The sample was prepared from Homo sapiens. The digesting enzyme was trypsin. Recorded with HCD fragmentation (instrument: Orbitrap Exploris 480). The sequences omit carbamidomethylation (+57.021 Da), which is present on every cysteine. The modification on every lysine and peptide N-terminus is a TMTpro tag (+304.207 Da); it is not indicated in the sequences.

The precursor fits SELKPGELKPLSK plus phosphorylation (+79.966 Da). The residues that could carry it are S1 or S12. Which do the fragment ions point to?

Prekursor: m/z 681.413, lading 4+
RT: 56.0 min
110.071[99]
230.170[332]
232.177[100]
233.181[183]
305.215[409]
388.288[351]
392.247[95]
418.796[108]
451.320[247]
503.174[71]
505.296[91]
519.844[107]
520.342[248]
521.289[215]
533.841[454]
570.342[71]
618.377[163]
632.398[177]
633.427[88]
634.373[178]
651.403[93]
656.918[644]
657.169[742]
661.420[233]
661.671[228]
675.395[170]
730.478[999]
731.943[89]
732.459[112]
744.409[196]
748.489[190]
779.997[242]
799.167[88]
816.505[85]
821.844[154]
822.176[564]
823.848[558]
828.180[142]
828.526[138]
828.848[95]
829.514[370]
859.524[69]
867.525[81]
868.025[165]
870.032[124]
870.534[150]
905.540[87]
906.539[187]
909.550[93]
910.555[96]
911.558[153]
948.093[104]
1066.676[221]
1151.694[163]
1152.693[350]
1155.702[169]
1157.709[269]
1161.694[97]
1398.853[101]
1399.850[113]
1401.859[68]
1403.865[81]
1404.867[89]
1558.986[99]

It is on S12, making the peptide SELKPGELKPLS[+79.9663]K. Placement on S12 fits b2 at 521.289, b4^2+ at 533.841 and b4 at 1066.676; placement on S1 does not.

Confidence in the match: almost certain, 99%
Fragment matches:
m/z 451.320: y1
m/z 392.247: b1
m/z 521.289: b2
m/z 634.373: b3
m/z 1066.676: b4
m/z 533.841: b4^2+
m/z 675.395: b7^2+
m/z 731.943: b8^2+
m/z 948.093: b9^2+
m/z 632.398: b9^3+
m/z 520.342: y2-98
m/z 633.427: y3-98
m/z 730.478: y4-98
m/z 1558.986: y9-98
m/z 779.997: y9-98^2+
m/z 656.918: prec-98^4+
m/z 732.459: internal GELK
m/z 829.514: internal PGELK
m/z 305.215: whole tag
m/z 657.169: prec-98^4+ 13C